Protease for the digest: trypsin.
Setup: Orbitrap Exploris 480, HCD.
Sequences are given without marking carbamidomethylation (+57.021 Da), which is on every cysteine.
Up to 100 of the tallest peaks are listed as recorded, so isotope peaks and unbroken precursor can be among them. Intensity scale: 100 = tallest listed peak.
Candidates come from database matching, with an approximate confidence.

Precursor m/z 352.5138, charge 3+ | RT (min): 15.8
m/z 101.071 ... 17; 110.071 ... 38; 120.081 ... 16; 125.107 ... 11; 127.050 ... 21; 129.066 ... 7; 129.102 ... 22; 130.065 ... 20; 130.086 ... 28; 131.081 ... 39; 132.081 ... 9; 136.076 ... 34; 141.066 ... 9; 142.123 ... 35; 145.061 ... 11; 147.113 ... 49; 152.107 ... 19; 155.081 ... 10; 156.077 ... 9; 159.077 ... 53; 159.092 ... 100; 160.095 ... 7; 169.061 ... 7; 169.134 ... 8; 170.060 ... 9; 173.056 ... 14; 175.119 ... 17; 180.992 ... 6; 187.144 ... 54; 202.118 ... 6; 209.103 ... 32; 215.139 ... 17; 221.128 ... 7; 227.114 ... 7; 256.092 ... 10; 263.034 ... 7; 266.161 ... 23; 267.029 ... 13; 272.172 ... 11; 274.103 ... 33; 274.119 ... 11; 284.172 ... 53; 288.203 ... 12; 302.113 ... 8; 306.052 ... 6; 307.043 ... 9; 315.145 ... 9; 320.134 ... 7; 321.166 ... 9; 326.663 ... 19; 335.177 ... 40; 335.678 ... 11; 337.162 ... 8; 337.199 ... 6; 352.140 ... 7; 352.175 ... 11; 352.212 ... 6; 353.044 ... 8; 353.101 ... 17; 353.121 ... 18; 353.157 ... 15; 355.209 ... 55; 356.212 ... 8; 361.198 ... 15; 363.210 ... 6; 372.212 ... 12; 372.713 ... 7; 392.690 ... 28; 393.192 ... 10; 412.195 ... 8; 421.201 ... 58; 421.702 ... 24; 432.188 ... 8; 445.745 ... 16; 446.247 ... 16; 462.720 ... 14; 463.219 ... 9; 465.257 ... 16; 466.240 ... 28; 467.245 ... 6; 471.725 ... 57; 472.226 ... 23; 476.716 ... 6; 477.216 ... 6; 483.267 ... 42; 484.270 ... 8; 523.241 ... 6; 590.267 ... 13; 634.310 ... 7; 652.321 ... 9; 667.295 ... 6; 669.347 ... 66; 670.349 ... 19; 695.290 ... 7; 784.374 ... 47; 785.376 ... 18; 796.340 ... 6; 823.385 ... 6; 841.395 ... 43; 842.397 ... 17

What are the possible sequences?
LTGDWQAHK
Conf.: almost certain

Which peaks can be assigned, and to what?
* 101.071 = imm Q
* 110.071 = imm H
* 129.102 = y1-H2O
* 130.086 = y1-NH3
* 131.081 = int(TG-CO)
* 141.066 = int(TG-H2O)
* 145.061 = int(GD-CO)
* 147.113 = y1
* 159.077 = int(TG)
* 159.092 = imm W
* 160.095 = imm W iso1
* 173.056 = int(GD)
* 187.144 = a2
* 209.103 = int(AH)
* 215.139 = b2
* 256.092 = int(TGD-H2O)
* 266.161 = y2-H2O
* 274.103 = int(TGD)
* 274.119 = int(DW-CO)
* 284.172 = y2
* 302.113 = int(DW)
* 315.145 = int(WQ)
* 326.663 = y5-NH3^2
* 335.177 = y5^2
* 335.678 = y5^2 iso1
* 337.162 = int(QAH)
* 337.199 = y3-H2O
* 355.209 = y3
* 356.212 = y3 iso1
* 392.690 = y6^2
* 393.192 = y6^2 iso1
* 412.195 = y7-H2O^2
* 421.201 = y7^2
* 421.702 = y7^2 iso1
* 462.720 = y8-H2O^2
* 463.219 = y8-H2O^2 iso1
* 465.257 = y4-H2O
* 466.240 = y4-NH3
* 467.245 = y4-NH3 iso1
* 471.725 = y8^2
* 472.226 = y8^2 iso1
* 483.267 = y4
* 484.270 = y4 iso1
* 523.241 = int(WQAH)
* 652.321 = y5-NH3
* 669.347 = y5
* 670.349 = y5 iso1
* 784.374 = y6
* 785.376 = y6 iso1
* 823.385 = y7-H2O
* 841.395 = y7
* 842.397 = y7 iso1

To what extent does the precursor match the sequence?
m/z calculated: 352.5138. Resulting error: 0.0 ppm.